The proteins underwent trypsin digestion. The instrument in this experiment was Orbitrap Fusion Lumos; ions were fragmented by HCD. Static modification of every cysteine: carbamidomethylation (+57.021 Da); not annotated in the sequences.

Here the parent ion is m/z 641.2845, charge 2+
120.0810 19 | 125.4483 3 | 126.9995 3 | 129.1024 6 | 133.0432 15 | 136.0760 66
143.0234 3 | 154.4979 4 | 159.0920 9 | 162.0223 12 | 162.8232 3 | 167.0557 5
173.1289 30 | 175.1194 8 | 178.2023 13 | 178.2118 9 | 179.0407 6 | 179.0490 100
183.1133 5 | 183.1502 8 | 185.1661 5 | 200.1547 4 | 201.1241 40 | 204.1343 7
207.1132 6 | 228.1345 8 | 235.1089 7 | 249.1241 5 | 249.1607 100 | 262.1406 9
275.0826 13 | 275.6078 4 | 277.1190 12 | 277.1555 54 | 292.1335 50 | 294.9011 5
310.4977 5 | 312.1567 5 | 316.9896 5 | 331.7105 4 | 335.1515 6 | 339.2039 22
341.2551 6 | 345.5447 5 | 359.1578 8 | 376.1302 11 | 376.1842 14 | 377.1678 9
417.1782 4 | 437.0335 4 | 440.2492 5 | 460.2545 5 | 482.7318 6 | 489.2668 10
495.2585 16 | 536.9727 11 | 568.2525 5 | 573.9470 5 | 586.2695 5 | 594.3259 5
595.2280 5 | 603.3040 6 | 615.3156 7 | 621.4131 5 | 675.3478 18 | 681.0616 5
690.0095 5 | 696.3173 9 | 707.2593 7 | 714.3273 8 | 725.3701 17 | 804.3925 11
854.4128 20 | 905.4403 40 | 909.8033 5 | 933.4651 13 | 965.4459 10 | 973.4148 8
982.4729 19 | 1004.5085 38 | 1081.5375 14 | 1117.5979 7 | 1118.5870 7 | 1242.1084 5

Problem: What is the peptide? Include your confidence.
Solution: CNTPLQFELC
Confidence: 0.99

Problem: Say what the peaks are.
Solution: 120.0810: Imm-F, 133.0432: a1, 179.0490: y1, 275.0826: b2, 292.1335: y2, 339.2039: PLQ internal, 376.1302: b3, 440.2492: TPLQ internal, 568.2525: y4, 586.2695: b5, 615.3156: PLQFE internal, 696.3173: b6-H2O, 714.3273: b6, 973.4148: b8-NH3

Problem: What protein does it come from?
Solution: Histone-lysine N-methyltransferase SETD5 (SETD5, Q9C0A6), residues 901 to 910.